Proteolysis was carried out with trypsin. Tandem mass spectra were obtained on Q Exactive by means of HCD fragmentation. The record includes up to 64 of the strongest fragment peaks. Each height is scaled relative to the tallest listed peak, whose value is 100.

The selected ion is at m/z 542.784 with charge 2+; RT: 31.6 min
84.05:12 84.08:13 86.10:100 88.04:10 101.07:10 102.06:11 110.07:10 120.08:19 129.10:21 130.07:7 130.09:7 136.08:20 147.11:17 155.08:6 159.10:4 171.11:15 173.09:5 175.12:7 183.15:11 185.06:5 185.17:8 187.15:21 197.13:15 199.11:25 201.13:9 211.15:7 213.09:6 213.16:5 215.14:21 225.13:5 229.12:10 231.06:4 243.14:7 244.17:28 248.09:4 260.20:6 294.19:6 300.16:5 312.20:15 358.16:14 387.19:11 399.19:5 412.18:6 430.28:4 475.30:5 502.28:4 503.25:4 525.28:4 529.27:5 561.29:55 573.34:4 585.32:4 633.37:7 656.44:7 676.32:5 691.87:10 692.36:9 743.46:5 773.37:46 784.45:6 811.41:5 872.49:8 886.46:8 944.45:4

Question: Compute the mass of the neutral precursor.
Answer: 1083.553 Da; that is (m/z − 1.00728) times 2.

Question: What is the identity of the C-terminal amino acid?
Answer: R (arginine).

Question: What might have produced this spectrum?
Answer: TPLPDPMASR - 99%

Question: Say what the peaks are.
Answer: 175.12 [y1]; 561.29 [y5]; 676.32 [y6]; 773.37 [y7]; 387.19 [y7²⁺]; 886.46 [y8]; 199.11 [b2]; 312.20 [b3]; 294.19 [b3-H2O]; 171.11 [a2]; 86.10 [L/I immonium]; 88.04 [D immonium]

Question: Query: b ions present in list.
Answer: b2 and b3.

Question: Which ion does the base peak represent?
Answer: m/z 86.10 is due to L/I immonium, that is, the immonium ion of leucine or isoleucine.

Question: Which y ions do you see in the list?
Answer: y1, y5, y6, y7 and y8.